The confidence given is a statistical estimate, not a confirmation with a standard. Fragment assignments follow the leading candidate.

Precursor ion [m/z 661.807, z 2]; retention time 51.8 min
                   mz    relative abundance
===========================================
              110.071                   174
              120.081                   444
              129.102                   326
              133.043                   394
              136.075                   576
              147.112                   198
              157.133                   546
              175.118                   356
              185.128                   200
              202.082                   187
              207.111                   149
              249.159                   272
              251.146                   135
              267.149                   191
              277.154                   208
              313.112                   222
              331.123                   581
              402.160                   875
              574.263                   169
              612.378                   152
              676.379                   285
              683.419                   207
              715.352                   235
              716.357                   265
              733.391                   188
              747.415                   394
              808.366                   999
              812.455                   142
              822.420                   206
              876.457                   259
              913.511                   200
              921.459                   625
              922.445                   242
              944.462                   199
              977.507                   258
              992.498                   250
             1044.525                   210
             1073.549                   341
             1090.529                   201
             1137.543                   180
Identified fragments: 808.366 (y7) | 402.160 (b4) | 331.123 (b3) | 120.081 (Imm-F) | 175.118 (y1) | 313.112 (b3-H2O) | 574.263 (y5)
Suggested sequence: (ac)-SSNALFSNNGNR (prob. 0.90)
Elemental formula: C53H83N19O21; Calculated mass: 1321.6011 Da; Order not fixed by the main ion series: S1-N3, F6-S7, N8-N11
Probable co-eluting peptide: AIC(cam)TEAGLM(ox)ALR [z=2] - 185.128 (b2) | 676.379 (y6) | 747.415 (y7) | 876.457 (y8) | 977.507 (y9)

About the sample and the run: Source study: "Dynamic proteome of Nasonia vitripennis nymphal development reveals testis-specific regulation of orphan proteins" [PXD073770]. The sample was sourced from Nasonia vitripennis. Digest: trypsin. Instrument used: Q Exactive HF.